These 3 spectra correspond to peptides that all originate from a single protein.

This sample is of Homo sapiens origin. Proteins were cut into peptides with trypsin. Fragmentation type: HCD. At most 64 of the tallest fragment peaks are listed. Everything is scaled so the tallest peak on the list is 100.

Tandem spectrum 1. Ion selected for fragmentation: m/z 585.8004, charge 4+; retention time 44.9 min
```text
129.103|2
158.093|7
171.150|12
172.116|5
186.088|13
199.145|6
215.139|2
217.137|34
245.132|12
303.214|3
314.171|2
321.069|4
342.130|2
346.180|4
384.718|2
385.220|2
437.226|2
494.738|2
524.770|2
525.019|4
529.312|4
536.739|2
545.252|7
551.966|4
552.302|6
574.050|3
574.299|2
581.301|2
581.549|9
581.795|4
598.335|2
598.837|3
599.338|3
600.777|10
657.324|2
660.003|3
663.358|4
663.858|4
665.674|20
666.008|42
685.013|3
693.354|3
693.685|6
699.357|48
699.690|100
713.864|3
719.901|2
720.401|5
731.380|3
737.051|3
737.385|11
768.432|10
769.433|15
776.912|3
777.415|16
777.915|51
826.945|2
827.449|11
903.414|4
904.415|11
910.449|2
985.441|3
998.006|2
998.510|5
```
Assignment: MITPEDVKLLPDDENTPEKR
Reliability: 0.99
Annotation: y1-NH3 (158.093) | int. IT (215.139) | a2 (217.137) | b2 (245.132) | y2 (303.214) | int. PED (342.130) | b3 (346.180) | y7^2+ (437.226) | y8^2+ (494.738) | y18^4+ (524.770) | y18^4+ iso1 (525.019) | y4 (529.312) | y14^3+ (551.966) | y14^3+ iso1 (552.302) | prec-H2O^4+ (581.301) | prec-NH3^4+ (581.549) | prec-NH3^4+ iso1 (581.795) | y10^2+ (600.777) | y11^2+ (657.324) | y17^3+ (665.674) | y17^3+ iso1 (666.008) | y18^3+ (699.357) | y18^3+ iso1 (699.690) | y12^2+ (713.864) | y19^3+ (737.051) | y13^2+ (777.915) | y14^2+ (827.449) | y17^2+ (998.006) | y17^2+ iso1 (998.510)

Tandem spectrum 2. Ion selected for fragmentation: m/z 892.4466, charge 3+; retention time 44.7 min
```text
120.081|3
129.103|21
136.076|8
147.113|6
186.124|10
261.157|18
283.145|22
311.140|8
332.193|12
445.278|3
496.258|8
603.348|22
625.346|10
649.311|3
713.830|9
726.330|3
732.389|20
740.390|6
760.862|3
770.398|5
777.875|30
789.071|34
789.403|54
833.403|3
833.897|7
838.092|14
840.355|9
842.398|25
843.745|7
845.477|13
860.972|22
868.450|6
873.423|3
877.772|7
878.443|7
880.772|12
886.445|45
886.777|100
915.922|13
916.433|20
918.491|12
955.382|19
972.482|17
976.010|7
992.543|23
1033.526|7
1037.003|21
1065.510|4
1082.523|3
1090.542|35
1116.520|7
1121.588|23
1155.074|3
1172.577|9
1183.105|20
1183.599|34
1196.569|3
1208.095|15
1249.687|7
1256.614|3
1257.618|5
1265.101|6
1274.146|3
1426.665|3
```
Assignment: YFGKNDDDKLTEKEFIEGTLANK
Reliability: 0.99
Annotation: F immonium (120.081) | y1-H2O (129.103) | Y immonium (136.076) | y1 (147.113) | int. GK (186.124) | y2 (261.157) | a2 (283.145) | b2 (311.140) | y3 (332.193) | y4 (445.278) | b4 (496.258) | y6 (603.348) | y11^2+ (625.346) | b11^2+ (649.311) | b12^2+ (713.830) | y7 (732.389) | y13^2+ (740.390) | b13^2+ (777.875) | y21^3+ (789.071) | y21^3+ iso1 (789.403) | b14-H2O^2+ (833.403) | b14-NH3^2+ (833.897) | y22^3+ (838.092) | b7 (840.355) | b14^2+ (842.398) | y8 (845.477) | y15^2+ (860.972) | prec-H2O^3+ (886.445) | prec-NH3^3+ (886.777) | b15^2+ (915.922) | y16^2+ (918.491) | b8 (955.382) | b16^2+ (972.482) | y17^2+ (976.010) | y9 (992.543) | y18^2+ (1033.526) | b17^2+ (1037.003) | b18^2+ (1065.510) | y19^2+ (1090.542) | y10 (1121.588) | b20^2+ (1172.577) | y21^2+ (1183.105) | y21^2+ iso1 (1183.599) | b10 (1196.569) | b21^2+ (1208.095) | y11 (1249.687) | b22^2+ (1265.101) | b12 (1426.665)

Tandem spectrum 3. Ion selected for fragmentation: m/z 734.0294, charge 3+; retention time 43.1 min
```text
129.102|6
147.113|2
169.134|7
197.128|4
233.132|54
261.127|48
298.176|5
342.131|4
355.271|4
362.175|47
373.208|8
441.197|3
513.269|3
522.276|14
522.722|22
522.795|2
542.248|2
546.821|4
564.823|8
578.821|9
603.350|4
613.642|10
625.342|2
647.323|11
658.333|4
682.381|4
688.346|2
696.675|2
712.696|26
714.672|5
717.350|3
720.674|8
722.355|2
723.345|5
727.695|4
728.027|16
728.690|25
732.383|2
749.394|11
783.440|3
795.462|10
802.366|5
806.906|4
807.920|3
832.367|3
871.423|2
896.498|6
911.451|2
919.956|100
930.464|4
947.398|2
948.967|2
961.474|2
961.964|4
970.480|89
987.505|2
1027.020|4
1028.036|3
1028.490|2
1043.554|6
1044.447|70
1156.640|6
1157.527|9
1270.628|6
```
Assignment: M[+15.9949]ITPEDVKLLPDDENTPEK
Reliability: 0.99
Annotation: y1-H2O (129.102) | y1 (147.113) | b2-CH4SO (197.128) | a2 (233.132) | b2 (261.127) | b3-CH4SO (298.176) | int. PED (342.131) | int. KLL (355.271) | b3 (362.175) | y3 (373.208) | int. PEDV (441.197) | b9-H2O^2+ (513.269) | b9^2+ (522.276) | y9^2+ (522.722) | b10^2+ (578.821) | y16^3+ (613.642) | y17^3+ (647.323) | int. PEDVKL (682.381) | prec-CH4SO^3+ (712.696) | y6 (717.350) | prec-H2O^3+ (728.027) | y13^2+ (749.394) | b7 (802.366) | b14^2+ (806.906) | y7 (832.367) | y15^2+ (871.423) | y16-NH3^2+ (911.451) | y16^2+ (919.956) | b8 (930.464) | y8 (947.398) | y17-H2O^2+ (961.474) | y17-NH3^2+ (961.964) | y17^2+ (970.480) | y18^2+ (1027.020) | b9 (1043.554) | y9 (1044.447) | b10 (1156.640) | y10 (1157.527) | y11 (1270.628)

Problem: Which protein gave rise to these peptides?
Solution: Recoverin (RCVRN, P35243).

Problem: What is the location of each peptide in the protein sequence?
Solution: MITPEDVKLLPDDENTPEK (132-150), MITPEDVKLLPDDENTPEKR (132-151), YFGKNDDDKLTEKEFIEGTLANK (158-180).

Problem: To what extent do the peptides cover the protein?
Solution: 43 of 200 amino acid residues (22%).